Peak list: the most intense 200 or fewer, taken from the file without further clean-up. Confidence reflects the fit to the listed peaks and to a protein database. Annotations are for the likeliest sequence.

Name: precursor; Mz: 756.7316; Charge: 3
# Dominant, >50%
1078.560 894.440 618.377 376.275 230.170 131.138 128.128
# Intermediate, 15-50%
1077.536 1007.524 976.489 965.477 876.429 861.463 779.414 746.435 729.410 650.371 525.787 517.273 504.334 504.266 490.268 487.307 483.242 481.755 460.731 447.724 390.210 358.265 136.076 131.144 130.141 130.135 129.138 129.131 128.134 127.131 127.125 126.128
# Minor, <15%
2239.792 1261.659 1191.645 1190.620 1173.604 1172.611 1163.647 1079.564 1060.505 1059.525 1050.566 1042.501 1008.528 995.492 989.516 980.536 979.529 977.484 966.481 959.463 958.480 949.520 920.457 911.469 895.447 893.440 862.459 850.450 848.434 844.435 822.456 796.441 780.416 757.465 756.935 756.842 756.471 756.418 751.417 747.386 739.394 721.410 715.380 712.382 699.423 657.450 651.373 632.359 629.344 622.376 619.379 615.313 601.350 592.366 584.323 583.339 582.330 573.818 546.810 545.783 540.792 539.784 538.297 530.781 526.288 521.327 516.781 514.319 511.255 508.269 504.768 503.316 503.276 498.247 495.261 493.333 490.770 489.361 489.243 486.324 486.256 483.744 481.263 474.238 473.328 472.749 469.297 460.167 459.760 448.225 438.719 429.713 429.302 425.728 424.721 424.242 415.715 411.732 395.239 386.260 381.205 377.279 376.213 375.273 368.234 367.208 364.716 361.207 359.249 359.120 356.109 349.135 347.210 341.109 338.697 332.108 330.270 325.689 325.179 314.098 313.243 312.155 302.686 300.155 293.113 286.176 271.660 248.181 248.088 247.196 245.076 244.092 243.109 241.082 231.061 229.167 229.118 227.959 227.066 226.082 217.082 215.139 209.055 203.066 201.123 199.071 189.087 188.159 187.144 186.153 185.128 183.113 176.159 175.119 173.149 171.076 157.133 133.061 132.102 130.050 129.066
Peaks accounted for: 126.128 reporter ion, 127.125 reporter ion, 127.131 reporter ion, 128.128 reporter ion, 128.134 reporter ion, 129.131 reporter ion, 129.138 reporter ion, 130.135 reporter ion, 130.141 reporter ion, 131.138 reporter ion, 131.144 reporter ion, 136.076 imm Y, 157.133 int. LA-CO, 185.128 int. LA, 187.144 int. LT-CO, 189.087 int. TD-CO, 199.071 int. TD-H2O, 201.123 int. DL-CO, 203.066 int. DD-CO, 215.139 int. LT, 217.082 int. TD, 227.066 int. ED-H2O, 229.118 int. DL, 230.170 tag ion, 231.061 int. DD, 243.109 int. QN, 244.092 int. DQ, 245.076 int. ED, 286.176 int. ALT, 293.113 int. YE, 300.155 int. DLA, 314.098 int. TDD-H2O, 325.689 b(3)^2+, 330.270 a(1), 332.108 int. TDD, 358.265 b(1), 359.120 int. DDQ, 359.249 y(1)-NH3, 376.275 y(1), 377.279 y(1) 13C, 381.205 b(4)-H2O^2+, 390.210 b(4)^2+, 438.719 b(5)-H2O^2+, 447.724 b(5)^2+, 448.225 b(5)^2+ 13C, 460.167 int. TDDQ, 486.324 y(2)-H2O, 487.307 y(2)-NH3, 493.333 a(2), 495.261 b(6)-H2O^2+, 503.316 b(2)-H2O, 504.266 b(6)^2+, 504.334 y(2), 504.768 b(6)^2+ 13C, 521.327 b(2), 530.781 b(7)-H2O^2+, 539.784 b(7)^2+, 601.350 y(3)-NH3, 618.377 y(3), 619.379 y(3) 13C, 622.376 a(3), 632.359 b(3)-H2O, 650.371 b(3), 651.373 b(3) 13C, 729.410 y(4)-NH3, 746.435 y(4), 751.417 a(4), 779.414 b(4), 780.416 b(4) 13C, 844.435 y(5)-NH3, 861.463 y(5), 862.459 y(5) 13C, 876.429 b(5)-H2O, 894.440 b(5), 895.447 b(5) 13C, 958.480 y(6)-H2O, 959.463 y(6)-NH3, 976.489 y(6), 977.484 y(6) 13C, 979.529 a(6), 980.536 a(6) 13C, 989.516 b(6)-H2O, 1007.524 b(6), 1008.528 b(6) 13C, 1050.566 a(7), 1059.525 y(7)-H2O, 1060.505 y(7)-NH3, 1077.536 y(7), 1078.560 b(7), 1079.564 b(7) 13C, 1163.647 a(8), 1172.611 y(8)-H2O, 1173.604 y(8)-NH3, 1190.620 y(8), 1191.645 b(8), 1261.659 y(9)
Candidates, best first:
* (+229.16)-KYEEDLALTDDQNQK(+229.16) (medium, 70%)
* K(+229.16)YEEDLALTDDQNQK(+229.16) (very low, 30%)
Precursor neutral mass: 2267.173 Da

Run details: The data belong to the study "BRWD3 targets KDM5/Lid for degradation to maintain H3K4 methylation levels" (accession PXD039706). Biological source: Drosophila melanogaster. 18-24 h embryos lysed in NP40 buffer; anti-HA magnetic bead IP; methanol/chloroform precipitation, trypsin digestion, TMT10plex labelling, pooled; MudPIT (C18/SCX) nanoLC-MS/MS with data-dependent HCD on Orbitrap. Conditions of this sample: material: embryos; time: 18-24 h after egg laying; extract: anti-HA immunoprecipitation; mixed conditions: BRWD3-HA IP and Oregon-R control IP, 3 replicates each. The peptides come from proteins digested with trypsin. Tandem mass spectra were obtained on Orbitrap Fusion by means of HCD fragmentation.